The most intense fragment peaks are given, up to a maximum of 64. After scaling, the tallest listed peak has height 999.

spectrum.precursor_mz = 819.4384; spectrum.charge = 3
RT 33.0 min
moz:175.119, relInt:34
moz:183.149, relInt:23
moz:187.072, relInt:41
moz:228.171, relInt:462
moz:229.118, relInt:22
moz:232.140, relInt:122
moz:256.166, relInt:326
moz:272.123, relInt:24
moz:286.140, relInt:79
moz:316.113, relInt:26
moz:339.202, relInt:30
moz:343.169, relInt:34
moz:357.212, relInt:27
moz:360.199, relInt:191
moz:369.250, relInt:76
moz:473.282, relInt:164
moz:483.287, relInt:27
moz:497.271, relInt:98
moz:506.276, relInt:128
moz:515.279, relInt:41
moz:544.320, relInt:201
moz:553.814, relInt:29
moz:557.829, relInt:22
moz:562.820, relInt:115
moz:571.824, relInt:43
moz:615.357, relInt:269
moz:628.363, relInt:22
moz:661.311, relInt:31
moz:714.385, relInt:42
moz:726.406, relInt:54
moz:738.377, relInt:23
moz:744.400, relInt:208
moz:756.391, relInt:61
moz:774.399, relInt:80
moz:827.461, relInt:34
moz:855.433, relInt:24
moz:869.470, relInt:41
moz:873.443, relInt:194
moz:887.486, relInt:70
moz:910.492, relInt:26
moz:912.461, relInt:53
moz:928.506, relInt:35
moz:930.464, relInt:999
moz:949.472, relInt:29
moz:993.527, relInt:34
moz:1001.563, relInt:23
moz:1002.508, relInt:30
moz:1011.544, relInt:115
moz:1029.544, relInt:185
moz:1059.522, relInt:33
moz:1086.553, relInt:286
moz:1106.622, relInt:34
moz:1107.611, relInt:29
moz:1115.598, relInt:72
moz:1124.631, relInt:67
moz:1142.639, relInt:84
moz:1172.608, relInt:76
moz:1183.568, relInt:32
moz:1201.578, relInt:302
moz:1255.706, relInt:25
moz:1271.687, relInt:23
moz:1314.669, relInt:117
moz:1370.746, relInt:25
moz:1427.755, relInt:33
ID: [Carbamidomethyl]-VVINKDTTTIIDGVGEEAAIQGR, probability 65%
Peak identities: 930.464 y9+ | 228.171 a2+ | 256.166 b2+ | 1201.578 y12+ | 1086.553 y11+ | 615.357 y6+ | 744.400 y7+ | 544.320 y5+ | 873.443 y8+ | 360.199 y3+ | 473.282 y4+ | 506.276 b9-H2O++ | 232.140 y2+ | 1314.669 y13+ | 1011.544 b9-H2O+ | 562.820 b10-H2O++ | 1142.639 b10+ | 286.140 internal-IDG | 369.250 b3+ | 1124.631 b10-H2O+ | 756.391 y15-NH3++ | 726.406 b6+ | 912.461 y9-H2O+ | 571.824 b10++ | 714.385 b13++ | 515.279 b9++ | 187.072 internal-GE | 928.506 b8+ | 827.461 b7+ | 175.119 y1+ | 343.169 y3-NH3+ | 1183.568 y12-H2O+ | 483.287 b4+ | 910.492 b8-H2O+ | 316.113 internal-GEE | 1370.746 b12+ | 855.433 y8-H2O+ | 272.123 internal-DGV | 229.118 internal-ID | 628.363 b11++

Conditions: Digest: trypsin. Fragmentation by HCD; spectra measured on Q Exactive.